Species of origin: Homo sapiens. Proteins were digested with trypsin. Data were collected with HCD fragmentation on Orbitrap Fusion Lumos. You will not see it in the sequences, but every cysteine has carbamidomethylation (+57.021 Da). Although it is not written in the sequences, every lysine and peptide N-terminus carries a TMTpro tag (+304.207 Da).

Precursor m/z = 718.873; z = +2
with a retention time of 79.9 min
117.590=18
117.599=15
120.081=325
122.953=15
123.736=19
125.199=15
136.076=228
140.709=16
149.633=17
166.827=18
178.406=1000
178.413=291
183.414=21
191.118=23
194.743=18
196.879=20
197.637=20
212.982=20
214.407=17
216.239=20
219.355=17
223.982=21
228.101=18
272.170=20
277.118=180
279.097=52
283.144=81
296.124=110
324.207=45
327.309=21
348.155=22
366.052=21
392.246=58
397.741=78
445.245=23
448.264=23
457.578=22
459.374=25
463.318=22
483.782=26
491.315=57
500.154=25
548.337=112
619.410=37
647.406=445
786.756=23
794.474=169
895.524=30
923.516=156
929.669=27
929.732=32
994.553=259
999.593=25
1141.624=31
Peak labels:
immonium F 120.081
immonium Y 136.076
int FE 277.118
y2-NH3 279.097
y2 296.124
int FEA 348.155
b1 392.246
a2 463.318
b2 491.315
b3 548.337
a4 619.410
b4 647.406
b5 794.474
a6 895.524
b6 923.516
b7 994.553
b8 1141.624
What it could be:
* SVGVFEAFYN [very high, 99%]
Modifications: only the fixed ones; Molecular formula: C62[13C]7H98N12[15N]2O19; Cleavages seen: 8 of 9; Termini: one end was not made by the enzyme